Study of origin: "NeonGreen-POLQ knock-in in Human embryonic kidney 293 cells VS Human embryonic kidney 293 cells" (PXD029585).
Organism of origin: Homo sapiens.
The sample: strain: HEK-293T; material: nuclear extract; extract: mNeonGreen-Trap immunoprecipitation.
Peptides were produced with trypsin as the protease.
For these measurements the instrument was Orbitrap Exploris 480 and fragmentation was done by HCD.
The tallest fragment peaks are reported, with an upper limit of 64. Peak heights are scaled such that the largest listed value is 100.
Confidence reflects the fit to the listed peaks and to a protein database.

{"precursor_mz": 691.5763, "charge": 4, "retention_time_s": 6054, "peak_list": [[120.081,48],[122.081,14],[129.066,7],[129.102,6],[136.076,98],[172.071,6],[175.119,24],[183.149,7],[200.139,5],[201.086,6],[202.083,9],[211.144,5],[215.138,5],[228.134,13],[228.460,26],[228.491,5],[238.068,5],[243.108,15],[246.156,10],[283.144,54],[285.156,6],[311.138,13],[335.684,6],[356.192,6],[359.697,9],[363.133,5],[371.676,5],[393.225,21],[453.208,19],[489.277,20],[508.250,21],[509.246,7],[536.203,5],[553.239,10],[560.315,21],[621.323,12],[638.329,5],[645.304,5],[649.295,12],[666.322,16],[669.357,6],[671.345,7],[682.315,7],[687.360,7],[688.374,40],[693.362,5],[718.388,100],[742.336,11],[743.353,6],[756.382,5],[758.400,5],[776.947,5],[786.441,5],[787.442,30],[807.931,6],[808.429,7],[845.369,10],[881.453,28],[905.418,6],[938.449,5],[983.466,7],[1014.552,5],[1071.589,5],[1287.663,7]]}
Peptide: YFAGNLASGGAAGATSLCFVYPLDFAR and an aluminium ion in place of three protons (+23.958 Da), position not fixed by the fragments (low)
Marked peaks: imm. F = 120.081; imm. Y = 136.076; y_1 = 175.119; internal SGG = 202.083; internal AGN = 243.108; y_2 = 246.156; a_2 = 283.144; internal GNL = 285.156; b_2 = 311.138; internal AGNL = 356.192; y_6++ = 371.676; y_3 = 393.225; y_7++ = 453.208; b_5 = 553.239; a_6 = 638.329; y_5 = 645.304; b_6-NH3 = 649.295; b_6 = 666.322; y_6 = 742.336; y_7 = 905.418; b_10 = 938.449